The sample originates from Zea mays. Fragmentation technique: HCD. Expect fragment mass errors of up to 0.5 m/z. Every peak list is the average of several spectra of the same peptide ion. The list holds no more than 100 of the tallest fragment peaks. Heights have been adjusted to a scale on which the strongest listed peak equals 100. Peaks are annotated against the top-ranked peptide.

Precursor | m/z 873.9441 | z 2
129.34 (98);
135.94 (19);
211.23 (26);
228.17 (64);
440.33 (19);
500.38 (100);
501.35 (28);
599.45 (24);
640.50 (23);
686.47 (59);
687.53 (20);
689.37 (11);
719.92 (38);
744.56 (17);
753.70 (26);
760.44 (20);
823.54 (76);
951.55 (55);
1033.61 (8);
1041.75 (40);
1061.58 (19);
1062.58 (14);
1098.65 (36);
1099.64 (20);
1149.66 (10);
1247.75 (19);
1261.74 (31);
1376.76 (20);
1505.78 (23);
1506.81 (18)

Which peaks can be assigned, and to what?
500.38,y4
599.45,y5
686.47,y6
823.54,y7
951.55,y8
1098.65,y9
1261.74,y10
1376.76,y11
1505.78,y12
753.70,y12²⁺
1061.58,b8
1247.75,b10
744.56,y12-H2O²⁺
1033.61,a8
501.35,y4 13C
687.53,y6 13C
1062.58,b8 13C
1099.64,y9 13C
1506.81,y12 13C

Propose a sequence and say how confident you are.
KIEDYFQHSVPEVR (99%)